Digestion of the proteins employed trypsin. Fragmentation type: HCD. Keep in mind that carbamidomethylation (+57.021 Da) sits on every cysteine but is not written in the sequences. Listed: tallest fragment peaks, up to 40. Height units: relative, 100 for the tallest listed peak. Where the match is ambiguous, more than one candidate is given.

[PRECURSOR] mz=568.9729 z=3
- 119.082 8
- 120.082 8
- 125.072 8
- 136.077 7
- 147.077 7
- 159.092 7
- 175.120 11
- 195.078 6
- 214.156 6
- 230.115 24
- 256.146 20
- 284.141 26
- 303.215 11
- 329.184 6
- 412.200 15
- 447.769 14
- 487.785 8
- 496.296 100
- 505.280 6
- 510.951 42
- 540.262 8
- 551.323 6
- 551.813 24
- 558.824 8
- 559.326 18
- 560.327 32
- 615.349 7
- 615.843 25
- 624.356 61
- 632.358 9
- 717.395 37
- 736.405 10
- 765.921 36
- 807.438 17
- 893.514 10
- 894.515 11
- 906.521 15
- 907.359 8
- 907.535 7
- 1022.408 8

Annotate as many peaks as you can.
y1 175.120; y7^2+ 447.769; y8^2+ 496.296; y9^2+ 560.327; y10^2+ 624.356; y11^2+ 717.395; y12^2+ 765.921; y12^3+ 510.951; y8-17^2+ 487.785; y9-17^2+ 551.813; y10-17^2+ 615.843; a2 147.077; PW-28 internal 256.146; PW internal 284.141; PWQ internal 412.200; PWQQ internal 540.262; immonium W 159.092

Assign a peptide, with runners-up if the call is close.
1. SSPWQQPPPLQQRR 99%